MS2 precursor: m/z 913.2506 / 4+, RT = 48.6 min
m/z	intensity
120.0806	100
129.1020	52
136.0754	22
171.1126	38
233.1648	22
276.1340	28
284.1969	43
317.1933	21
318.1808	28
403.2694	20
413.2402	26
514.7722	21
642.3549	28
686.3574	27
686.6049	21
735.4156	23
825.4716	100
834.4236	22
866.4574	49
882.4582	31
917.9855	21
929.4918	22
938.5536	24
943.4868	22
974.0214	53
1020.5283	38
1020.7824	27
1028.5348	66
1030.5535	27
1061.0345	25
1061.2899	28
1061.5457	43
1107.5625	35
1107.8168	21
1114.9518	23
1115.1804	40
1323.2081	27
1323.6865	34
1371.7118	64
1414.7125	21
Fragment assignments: 825.47 y7, 413.24 y7++, 938.55 y8, 866.46 b8, 943.49 b16++, 1020.53 b27+++, 120.08 b3-H2O++, 136.08 immonium Y
Call: GKADYAFLLHDLYHLKPDGIMTIVLPHGVLFR - 60%; anything else - 40%
Measured neutral mass: 3648.973 Da

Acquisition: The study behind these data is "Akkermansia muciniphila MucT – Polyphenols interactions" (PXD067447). Sample from Akkermansia muciniphila ATCC BAA-835. Conditions of this sample: strain: MucT (ATCC BAA-835); material: cells; medium: basal medium; treatment: vehicle control; time: 21 h. Proteolytic enzyme: trypsin. The fragmentation method was HCD, and the measurements were made on Orbitrap Exploris 480.